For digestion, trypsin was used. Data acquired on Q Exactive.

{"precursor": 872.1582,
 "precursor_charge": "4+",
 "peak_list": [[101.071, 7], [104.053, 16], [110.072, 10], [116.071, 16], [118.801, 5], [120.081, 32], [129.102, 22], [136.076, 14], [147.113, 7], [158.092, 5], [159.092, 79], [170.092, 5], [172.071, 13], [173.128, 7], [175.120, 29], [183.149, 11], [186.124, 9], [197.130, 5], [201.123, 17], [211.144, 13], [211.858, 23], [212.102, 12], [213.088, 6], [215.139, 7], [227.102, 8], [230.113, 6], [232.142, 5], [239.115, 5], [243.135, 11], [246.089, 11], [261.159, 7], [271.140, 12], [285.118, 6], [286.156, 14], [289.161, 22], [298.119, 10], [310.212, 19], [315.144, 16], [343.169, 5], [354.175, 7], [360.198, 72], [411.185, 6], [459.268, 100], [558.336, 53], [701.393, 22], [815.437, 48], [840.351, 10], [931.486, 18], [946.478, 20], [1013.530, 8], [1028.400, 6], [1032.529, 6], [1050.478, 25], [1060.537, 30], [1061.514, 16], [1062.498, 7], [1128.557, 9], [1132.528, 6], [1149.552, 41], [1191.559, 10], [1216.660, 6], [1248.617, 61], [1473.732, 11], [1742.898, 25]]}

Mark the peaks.
175.120 y1; 289.161 y2; 360.198 y3; 459.268 y4; 558.336 y5; 701.393 y6; 815.437 y7; 946.478 y8; 1191.559 y10; 186.124 b2; 840.351 b7; 1050.478 b9; 1149.552 b10; 1248.617 b11; 158.092 y1-NH3; 343.169 y3-NH3; 1132.528 b10-NH3; 183.149 PL-CO internal; 211.144 PL internal; 212.102 QT-H2O internal; 215.139 E(+14.02)V-CO internal; 230.113 QT internal; 243.135 E(+14.02)V internal; 246.089 NM internal; 286.156 VW internal; 310.212 PLV internal; 315.144 WQ internal; 101.071 immonium Q; 104.053 immonium M; 120.081 immonium F; 136.076 immonium Y; 159.092 immonium W

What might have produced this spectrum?
GKYDDNFPLVVWQTGSGTQSNMNMNE(+14.02)VVANR
Match probability: 90%
Alternative assignments: n/a

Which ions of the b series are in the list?
b2, b7, b9, b10 and b11.